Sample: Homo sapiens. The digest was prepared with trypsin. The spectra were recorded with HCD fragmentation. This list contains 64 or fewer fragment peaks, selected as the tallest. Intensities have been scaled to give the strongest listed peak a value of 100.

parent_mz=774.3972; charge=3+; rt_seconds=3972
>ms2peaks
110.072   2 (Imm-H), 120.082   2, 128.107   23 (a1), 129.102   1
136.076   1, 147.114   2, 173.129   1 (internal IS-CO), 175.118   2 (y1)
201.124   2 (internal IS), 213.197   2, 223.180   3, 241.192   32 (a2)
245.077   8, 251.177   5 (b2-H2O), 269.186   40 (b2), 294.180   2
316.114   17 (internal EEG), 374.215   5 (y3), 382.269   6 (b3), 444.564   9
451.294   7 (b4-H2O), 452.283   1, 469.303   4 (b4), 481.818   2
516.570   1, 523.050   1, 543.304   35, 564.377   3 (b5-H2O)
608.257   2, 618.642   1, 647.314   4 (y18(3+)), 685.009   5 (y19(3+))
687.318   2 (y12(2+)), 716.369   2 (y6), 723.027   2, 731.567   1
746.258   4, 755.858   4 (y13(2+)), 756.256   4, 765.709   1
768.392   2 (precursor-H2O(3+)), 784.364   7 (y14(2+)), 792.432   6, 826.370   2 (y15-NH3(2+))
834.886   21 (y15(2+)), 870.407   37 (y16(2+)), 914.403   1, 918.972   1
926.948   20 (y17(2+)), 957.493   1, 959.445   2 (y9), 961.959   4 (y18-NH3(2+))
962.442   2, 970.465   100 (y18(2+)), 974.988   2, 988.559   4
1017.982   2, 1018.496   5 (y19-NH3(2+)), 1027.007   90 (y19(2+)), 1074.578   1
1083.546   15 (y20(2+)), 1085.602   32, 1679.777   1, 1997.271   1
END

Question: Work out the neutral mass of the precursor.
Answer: Mass (neutral) 2320.170 Da, computed as (m/z − 1.00728) × 3.

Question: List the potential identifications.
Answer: [+42.0106]-ILISLATGHREEGGENLDQAR - 99%